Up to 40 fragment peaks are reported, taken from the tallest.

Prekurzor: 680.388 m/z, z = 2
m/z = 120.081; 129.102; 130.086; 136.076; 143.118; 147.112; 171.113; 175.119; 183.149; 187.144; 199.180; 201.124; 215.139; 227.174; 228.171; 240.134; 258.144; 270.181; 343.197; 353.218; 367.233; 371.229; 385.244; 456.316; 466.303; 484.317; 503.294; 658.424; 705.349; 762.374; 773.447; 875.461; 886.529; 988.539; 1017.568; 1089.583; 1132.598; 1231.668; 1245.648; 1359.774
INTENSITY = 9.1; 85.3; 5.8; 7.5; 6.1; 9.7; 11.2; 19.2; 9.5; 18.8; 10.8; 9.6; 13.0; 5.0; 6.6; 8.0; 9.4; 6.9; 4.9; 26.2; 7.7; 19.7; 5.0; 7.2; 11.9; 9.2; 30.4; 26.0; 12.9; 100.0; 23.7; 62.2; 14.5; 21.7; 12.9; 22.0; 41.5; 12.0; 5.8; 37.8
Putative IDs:
#1 IGVTLLGSDGTGIR isolated at M+1	90%
Modified residues: none; Chemical formula: C58H103N17O20; Theoretical neutral mass: 1357.7565 Da; Explained intensity: 58%; Cleavages seen: 8 of 13
Fragment annotation: 143.118 = a2; 171.113 = b2; 175.119 = y1; 187.144 = TL-28 internal; 199.180 = LL-28 internal; 201.124 = VT internal; 215.139 = TL internal; 227.174 = LL internal; 240.134 = GVT-18 internal; 258.144 = GVT internal; 270.181 = b3; 353.218 = b4-18; 371.229 = b4; 385.244 = TLLG internal; 456.316 = a5; 466.303 = b5-18; 484.317 = b5; 503.294 = y5; 705.349 = y7; 762.374 = y8; 875.461 = y9; 988.539 = y10; 1089.583 = y11

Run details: The sample under study is from Brachypodium distachyon. Recorded for this sample: material: leaf; health: healthy; extract: co-immunoprecipitation eluate, in-gel trypsin digest. Cleavage enzyme: trypsin. The experiment used Q Exactive HF as its mass spectrometer. Charge deconvolution was applied to those fragments whose charge was readable.